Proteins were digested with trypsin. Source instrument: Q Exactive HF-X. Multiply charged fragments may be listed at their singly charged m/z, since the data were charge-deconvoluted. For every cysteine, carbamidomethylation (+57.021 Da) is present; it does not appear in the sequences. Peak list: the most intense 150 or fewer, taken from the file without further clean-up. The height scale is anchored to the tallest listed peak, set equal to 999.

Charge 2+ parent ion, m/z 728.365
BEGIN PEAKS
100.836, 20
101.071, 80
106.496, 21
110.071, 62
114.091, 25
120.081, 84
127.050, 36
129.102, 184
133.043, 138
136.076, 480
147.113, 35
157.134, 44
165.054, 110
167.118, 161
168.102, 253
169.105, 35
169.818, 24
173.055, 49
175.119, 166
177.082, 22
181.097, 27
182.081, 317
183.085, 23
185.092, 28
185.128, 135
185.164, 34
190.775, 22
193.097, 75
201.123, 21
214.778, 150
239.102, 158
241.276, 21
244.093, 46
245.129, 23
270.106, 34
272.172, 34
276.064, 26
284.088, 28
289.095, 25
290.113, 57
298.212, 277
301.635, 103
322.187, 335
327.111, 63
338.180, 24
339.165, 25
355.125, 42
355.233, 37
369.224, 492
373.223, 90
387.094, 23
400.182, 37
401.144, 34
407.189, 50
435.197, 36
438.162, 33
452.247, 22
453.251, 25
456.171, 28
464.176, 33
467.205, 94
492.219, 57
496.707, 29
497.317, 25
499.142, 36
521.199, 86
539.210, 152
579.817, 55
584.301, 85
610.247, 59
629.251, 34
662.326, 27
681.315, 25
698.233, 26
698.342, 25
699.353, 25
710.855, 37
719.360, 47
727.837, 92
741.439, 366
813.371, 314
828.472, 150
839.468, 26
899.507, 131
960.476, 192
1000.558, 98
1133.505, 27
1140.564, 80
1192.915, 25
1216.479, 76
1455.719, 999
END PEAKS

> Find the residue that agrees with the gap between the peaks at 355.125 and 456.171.
Gap: 101.046 | Match: threonine (T) | Residue mass: 101.048

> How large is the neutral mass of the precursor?
1454.715 Da. Working: subtract the proton mass 1.00728 from the m/z, then multiply by 2.

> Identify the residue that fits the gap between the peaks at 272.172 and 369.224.
Here the gap is 97.052, a match for proline (P) with its residue mass of 97.053.

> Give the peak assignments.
[(101.07, "immonium Q"), (120.08, "immonium F"), (175.12, "y1"), (244.09, "int GEG"), (270.11, "a3"), (272.17, "y2"), (355.13, "b4"), (369.22, "y3"), (373.22, "int PFK"), (438.16, "b5-H2O"), (456.17, "b5"), (497.32, "y4"), (539.21, "b6-H2O"), (579.82, "y11 2+"), (610.25, "b7-H2O"), (719.36, "parent-H2O 2+"), (741.44, "y6"), (828.47, "y7"), (899.51, "y8"), (1000.56, "y9"), (1455.72, "parent")]

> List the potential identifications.
- [-17.0265]-QGEGTTASPFKPPR | 0.99

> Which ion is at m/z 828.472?
The peak at m/z 828.472 is the ion y7, which here means the last 7 residues (SPFKPPR), charge 1+.

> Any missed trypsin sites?
Zero missed sites.